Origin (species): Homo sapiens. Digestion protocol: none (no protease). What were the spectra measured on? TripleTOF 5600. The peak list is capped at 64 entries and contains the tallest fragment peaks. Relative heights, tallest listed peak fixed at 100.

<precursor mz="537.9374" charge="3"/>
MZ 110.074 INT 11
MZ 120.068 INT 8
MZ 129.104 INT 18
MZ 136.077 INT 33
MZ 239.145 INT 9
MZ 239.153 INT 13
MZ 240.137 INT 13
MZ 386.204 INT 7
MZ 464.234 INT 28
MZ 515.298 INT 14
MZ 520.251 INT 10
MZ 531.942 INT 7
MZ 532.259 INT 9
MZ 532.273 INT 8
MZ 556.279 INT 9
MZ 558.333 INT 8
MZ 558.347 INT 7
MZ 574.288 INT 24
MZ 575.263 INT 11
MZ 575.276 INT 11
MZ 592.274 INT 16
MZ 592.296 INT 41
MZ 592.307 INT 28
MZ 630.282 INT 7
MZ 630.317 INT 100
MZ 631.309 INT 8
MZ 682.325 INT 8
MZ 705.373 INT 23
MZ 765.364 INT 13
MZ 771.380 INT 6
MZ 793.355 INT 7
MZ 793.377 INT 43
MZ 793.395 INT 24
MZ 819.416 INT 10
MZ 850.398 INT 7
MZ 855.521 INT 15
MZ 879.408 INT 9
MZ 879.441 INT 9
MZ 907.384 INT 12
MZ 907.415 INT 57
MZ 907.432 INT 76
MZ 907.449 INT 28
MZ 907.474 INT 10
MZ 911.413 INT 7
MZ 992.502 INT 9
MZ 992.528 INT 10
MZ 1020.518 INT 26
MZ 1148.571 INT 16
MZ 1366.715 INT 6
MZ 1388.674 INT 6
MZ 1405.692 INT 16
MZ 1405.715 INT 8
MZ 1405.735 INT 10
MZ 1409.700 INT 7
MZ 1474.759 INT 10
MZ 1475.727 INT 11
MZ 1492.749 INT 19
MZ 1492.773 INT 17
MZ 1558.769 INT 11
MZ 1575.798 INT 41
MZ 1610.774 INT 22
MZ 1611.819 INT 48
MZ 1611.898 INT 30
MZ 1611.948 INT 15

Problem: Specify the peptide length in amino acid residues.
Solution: 14 residues long.

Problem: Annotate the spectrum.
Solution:
136.077  imm Y
386.204  int QKE
464.234  y4
515.298  b5
531.942  p-18^3
532.259  p-17^3
532.273  p-18^3 iso1
574.288  y5-18
575.263  y5-17
592.296  y5
630.317  b6
705.373  y6
793.377  b7
819.416  y7
907.432  b8
1020.518  b9
1148.571  b10
1388.674  b12-17
1405.715  b12
1475.727  b13-17
1492.749  b13

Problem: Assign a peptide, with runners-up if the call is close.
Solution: GRTLSDYNIQKEST
Match probability: 0.99
Also possible: nothing close

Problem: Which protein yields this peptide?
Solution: Ubiquitin-ribosomal protein eL40 fusion protein (UBA52, P62987), residues 53 to 66; number of other genes with the same peptide: 3.

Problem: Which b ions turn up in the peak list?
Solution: b5, b6, b7, b8, b9, b10, b12 and b13.

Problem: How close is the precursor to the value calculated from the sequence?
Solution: Theoretical m/z 537.9373; mass error +0.2 ppm.

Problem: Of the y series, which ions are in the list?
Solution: y4, y5, y6 and y7.